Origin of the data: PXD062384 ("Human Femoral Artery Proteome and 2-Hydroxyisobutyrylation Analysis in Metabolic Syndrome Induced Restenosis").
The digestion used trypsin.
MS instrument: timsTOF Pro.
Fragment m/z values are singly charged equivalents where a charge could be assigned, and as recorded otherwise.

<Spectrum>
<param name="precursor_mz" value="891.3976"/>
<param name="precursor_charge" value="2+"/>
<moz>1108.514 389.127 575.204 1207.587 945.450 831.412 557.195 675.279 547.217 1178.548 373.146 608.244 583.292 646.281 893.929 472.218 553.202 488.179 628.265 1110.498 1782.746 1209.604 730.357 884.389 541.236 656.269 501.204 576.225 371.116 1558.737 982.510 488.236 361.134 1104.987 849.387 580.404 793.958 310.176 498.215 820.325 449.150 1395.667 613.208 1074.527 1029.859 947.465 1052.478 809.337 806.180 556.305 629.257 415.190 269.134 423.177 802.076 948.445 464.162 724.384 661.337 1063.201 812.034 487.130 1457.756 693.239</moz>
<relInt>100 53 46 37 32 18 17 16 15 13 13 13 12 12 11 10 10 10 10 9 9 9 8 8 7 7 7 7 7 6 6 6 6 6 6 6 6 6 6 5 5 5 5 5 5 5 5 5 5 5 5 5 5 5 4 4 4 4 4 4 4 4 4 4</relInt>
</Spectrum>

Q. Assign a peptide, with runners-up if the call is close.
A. SDGEWVYNTFC(+57.02)IYK [confident, 99%]

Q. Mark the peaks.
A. {"y2": 310.176, "a4": 361.134, "b4-H2O": 371.116, "b4": 389.127, "internal GEWV": 472.218, "internal DGEW": 488.179, "a5": 547.217, "b5-H2O": 557.195, "b5": 575.204, "y4": 583.292, "b6-H2O": 656.269, "y5": 730.357, "y6": 831.412, "y7": 945.450, "y8": 1108.514, "y9": 1207.587}

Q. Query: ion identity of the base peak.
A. m/z 1108.514 = y8; the last 8 residues (YNTFCIYK), charge 1+.

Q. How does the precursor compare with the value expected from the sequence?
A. Calculated m/z 891.3956 implies an error of +2.2 ppm.

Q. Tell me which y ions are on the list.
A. y2, y4, y5, y6, y7, y8 and y9.